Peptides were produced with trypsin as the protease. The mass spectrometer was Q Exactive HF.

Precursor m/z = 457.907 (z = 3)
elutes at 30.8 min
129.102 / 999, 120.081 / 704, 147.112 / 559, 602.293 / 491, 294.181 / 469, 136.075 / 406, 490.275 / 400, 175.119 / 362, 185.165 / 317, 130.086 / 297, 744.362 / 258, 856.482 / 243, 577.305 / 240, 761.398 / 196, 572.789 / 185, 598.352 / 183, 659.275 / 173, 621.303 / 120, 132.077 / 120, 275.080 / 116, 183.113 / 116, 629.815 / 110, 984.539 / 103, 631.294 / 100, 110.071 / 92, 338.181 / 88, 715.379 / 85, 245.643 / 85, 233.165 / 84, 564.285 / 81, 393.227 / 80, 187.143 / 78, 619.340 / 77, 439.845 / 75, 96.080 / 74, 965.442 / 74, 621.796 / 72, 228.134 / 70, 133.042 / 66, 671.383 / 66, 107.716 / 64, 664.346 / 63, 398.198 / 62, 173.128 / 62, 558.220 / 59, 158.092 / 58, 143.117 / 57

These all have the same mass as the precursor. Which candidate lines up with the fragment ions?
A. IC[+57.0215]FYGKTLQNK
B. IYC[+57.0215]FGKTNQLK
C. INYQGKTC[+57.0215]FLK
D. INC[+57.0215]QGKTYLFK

D. The b and y ion matches total 2 for A, 2 for B, 5 for C and 9 for D.

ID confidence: 99%
What each peak is:
y1: 147.112
y2: 294.181
y5: 671.383
y7: 856.482
y8: 984.539
y9++: 572.789
y10++: 629.815
b2: 228.134
b8: 965.442
y1-H2O: 129.102
y1-NH3: 130.086
y9-NH3++: 564.285
y10-NH3++: 621.303
Imm-F: 120.081
Imm-C(cam): 133.042
Imm-Y: 136.075